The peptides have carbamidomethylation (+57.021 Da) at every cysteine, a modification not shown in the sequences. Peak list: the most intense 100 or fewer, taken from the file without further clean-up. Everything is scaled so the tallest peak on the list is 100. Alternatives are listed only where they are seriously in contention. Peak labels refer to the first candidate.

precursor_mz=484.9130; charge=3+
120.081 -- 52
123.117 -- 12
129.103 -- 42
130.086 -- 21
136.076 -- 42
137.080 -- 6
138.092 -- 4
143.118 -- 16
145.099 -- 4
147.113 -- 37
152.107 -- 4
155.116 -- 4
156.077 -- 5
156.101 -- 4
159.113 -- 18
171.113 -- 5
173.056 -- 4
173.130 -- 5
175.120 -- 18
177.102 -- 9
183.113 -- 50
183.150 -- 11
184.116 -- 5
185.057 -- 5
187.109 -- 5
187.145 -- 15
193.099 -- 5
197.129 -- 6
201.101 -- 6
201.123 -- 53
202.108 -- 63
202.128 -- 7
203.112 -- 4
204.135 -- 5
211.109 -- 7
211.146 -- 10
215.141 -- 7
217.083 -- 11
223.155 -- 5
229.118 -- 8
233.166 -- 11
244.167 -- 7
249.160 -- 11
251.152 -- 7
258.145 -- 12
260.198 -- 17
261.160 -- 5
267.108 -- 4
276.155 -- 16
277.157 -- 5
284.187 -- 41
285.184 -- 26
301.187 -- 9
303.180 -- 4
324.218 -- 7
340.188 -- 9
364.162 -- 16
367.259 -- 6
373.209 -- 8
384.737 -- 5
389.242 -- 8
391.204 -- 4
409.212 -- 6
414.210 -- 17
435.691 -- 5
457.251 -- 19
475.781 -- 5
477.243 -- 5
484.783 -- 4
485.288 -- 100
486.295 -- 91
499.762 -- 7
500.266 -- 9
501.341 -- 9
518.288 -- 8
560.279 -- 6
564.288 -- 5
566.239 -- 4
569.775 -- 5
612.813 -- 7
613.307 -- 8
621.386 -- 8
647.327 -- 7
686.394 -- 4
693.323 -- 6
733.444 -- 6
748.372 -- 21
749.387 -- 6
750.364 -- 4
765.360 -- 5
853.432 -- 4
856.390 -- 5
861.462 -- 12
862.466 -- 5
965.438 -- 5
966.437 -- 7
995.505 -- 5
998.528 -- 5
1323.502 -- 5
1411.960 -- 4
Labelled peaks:
147.113 → y1
260.198 → y2
389.242 → y3
518.288 → y4
647.327 → y5
748.372 → y6
861.462 → y7
998.528 → y8
499.762 → y8++
564.288 → y9++
612.813 → y10++
229.118 → b2
129.103 → y1-H2O
130.086 → y1-NH3
500.266 → y4-H2O
211.109 → b2-H2O
201.123 → a2
364.162 → int PEH
202.128 → a2 isotope
862.466 → y7 isotope
Peptide call: EVPEHITEEELK
P(correct): 99%
Other possibilities: none in contention
Modified residues: none
Molecular formula: C63H101N15O24
Error: +1.9 ppm
Intensity explained: 23%
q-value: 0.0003

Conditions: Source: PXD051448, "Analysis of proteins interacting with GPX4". The sample under study is from Homo sapiens. Sample conditions: strain: HEK293T; material: cell lysate; genotype: empty vector; extract: anti-Flag immunoprecipitation. Protease: trypsin. Spectra were acquired by HCD fragmentation; the instrument was LTQ Orbitrap.